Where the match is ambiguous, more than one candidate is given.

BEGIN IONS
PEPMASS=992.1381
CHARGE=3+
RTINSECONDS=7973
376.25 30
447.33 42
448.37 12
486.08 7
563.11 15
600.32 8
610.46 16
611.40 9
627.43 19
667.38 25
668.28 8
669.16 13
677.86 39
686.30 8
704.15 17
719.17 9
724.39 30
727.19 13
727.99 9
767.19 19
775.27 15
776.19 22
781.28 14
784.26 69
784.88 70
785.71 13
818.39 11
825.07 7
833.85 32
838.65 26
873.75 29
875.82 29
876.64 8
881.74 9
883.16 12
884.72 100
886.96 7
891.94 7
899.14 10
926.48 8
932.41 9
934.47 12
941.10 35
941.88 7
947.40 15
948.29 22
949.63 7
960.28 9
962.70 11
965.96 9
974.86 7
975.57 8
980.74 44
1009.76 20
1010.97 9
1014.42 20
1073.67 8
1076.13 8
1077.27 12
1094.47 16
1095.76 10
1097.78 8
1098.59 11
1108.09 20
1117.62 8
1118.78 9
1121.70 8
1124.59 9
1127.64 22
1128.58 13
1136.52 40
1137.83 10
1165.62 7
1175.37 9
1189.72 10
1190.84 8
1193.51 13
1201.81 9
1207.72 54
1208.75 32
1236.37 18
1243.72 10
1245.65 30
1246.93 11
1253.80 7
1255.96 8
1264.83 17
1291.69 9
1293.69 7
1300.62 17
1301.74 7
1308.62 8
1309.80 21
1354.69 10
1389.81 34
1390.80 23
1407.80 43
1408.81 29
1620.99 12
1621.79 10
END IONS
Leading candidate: DQIESMGGEFLTVNVTEDGNGGGGYAK[TMT6plex]
Probability: 99%
Molecular formula: C123[13C]4H197N32[15N]O47S; Theoretical neutral mass: 2973.3865 Da; Protein: NAD(P) transhydrogenase, mitochondrial (PAPYR_8461, B0F474); Residues: 743-769; Taxon: Paratrimastix pyriformis; Order not shown by the fragments: D1-I3, E4-S5, N14-V15, D18-G21
Annotation: 376.25 -> y1, 447.33 -> y2, 448.37 -> y2 isotope, 610.46 -> y3, 627.43 -> y11++, 667.38 -> y4, 668.28 -> y4 isotope, 677.86 -> y12++, 686.30 -> b6-H2O, 724.39 -> y5, 784.26 -> y14++, 818.39 -> b8, 825.07 -> y15-H2O++, 833.85 -> y15++, 884.72 -> y16++, 934.47 -> y8-H2O, 941.10 -> y17++, 947.40 -> b9, 1014.42 -> y18++, 1094.47 -> b10, 1097.78 -> b21++, 1124.59 -> y10, 1136.52 -> y21++, 1201.81 -> y22++, 1207.72 -> b11, 1208.75 -> b11 isotope, 1253.80 -> y11, 1264.83 -> b25++, 1308.62 -> b12, 1309.80 -> y24++, 1354.69 -> y12, 1407.80 -> b13, 1408.81 -> b13 isotope

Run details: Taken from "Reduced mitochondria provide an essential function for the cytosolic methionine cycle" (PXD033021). Derived from Paratrimastix pyriformis. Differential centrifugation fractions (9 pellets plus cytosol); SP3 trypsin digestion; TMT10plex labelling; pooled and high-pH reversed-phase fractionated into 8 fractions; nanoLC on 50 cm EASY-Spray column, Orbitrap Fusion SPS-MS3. Conditions of this sample: material: cells; tmt channels: differential centrifugation subcellular fractions (LOPIT). The enzyme used for digestion was trypsin. Peptides were fragmented with CID and the spectra were recorded on Orbitrap Fusion. Fragment masses are of low resolution, good to about 0.5 m/z.